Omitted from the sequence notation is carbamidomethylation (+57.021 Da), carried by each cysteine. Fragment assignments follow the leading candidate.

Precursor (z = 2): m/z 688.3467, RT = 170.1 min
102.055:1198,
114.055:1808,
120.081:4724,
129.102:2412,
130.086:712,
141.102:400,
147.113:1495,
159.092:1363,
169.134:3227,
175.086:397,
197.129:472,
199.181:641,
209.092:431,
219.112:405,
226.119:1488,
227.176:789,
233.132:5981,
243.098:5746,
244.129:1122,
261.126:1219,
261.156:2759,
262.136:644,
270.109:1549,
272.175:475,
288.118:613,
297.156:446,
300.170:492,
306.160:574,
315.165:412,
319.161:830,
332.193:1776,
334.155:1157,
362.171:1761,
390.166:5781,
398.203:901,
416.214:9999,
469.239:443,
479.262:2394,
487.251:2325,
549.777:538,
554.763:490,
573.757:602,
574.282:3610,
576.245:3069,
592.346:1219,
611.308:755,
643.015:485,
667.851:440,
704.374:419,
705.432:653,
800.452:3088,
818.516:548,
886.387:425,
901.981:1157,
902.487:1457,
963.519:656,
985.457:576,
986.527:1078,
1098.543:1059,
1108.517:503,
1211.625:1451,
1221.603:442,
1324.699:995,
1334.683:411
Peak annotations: 147.113 (y1); 262.136 (y2); 319.161 (y3); 416.214 (y4); 487.251 (y5); 574.282 (y6); 800.452 (y8); 986.527 (y9); 114.055 (b1); 243.098 (b2); 390.166 (b3); 576.245 (b4); 129.102 (y1-H2O); 130.086 (y1-NH3); 244.129 (y2-H2O); 398.203 (y4-H2O); 469.239 (y5-H2O); 362.171 (a3); 199.181 (int(LI-CO)); 226.119 (int(APG)); 227.176 (int(LI)); 270.109 (int(PGD)); 272.175 (int(WL-CO)); 300.170 (int(WL)); 306.160 (int(FW-CO)); 334.155 (int(FW)); 102.055 (Imm-E); 120.081 (Imm-F); 159.092 (Imm-W)
ID: (+42.01)-AEFWLISAPGDK
Match confidence: high, 99%
PTMs: acetylation on the N-terminus; Formula: C65H94N14O19; Calculated mass: 1374.6820 Da; Matched intensity: 63%; Bond coverage: 10 of 11; Protein: V-type proton ATPase subunit C (DPMN_015319, A0A9D4S624)
Probably co-isolated: M(+15.99)LGEDELRDAVLLIFANK (3+, m/z 688.37): 261.126 (b2); 261.156 (y2); 332.193 (y3); 479.262 (y4); 592.346 (y5); 705.432 (y6); 818.516 (y7)

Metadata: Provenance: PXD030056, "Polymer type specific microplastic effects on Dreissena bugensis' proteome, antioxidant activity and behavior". This one is from Dreissena rostriformis bugensis. Conditions of this sample: material: digestive gland. Digestion of the proteins employed trypsin. Measured on Q Exactive HF-X.